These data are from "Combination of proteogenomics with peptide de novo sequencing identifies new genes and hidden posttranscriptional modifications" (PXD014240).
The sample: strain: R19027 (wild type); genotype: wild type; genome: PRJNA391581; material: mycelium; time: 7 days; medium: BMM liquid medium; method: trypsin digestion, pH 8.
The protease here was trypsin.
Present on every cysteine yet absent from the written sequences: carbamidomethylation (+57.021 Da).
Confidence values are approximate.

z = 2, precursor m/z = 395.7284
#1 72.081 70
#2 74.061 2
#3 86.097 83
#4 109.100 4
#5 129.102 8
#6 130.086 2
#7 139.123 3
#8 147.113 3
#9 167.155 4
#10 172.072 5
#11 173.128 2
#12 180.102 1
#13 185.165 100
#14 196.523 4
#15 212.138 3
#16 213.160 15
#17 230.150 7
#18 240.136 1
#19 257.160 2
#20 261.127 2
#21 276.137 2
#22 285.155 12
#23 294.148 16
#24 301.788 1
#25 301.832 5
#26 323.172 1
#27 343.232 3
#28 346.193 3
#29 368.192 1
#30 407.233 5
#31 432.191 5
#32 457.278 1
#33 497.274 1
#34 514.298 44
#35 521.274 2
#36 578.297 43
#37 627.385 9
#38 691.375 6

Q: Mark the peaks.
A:
147.113	y1 +K
294.148	y2 +M(ox)
407.233	y3 +I
521.274	y4 +N
578.297	y5 +G
691.375	y6 +I
346.193	y6^2+
213.160	b2 +VI
129.102	y1-H2O
130.086	y1-NH3
230.150	y2-CH4SO
276.137	y2-H2O
343.232	y3-CH4SO
457.278	y4-CH4SO
514.298	y5-CH4SO
627.385	y6-CH4SO
185.165	a2
172.072	internal-GN
261.127	internal-IM(ox)
285.155	internal-IGN
432.191	internal-GNIM(ox)
72.081	imm V
86.097	imm L/I

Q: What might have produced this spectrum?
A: VIGNIM(ox)K
Match probability: 99%

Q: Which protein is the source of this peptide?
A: Importin N-terminal domain-containing protein (SMACR_02502, A0A8S8ZG42), residues 685 to 691.

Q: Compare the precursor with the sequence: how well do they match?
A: Theory gives m/z 395.7282; the error is then +0.5 ppm.

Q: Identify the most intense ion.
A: It is a2 at m/z 185.165: the first 2 residues (VI), charge 1+, minus CO.

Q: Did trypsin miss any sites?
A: No missed sites.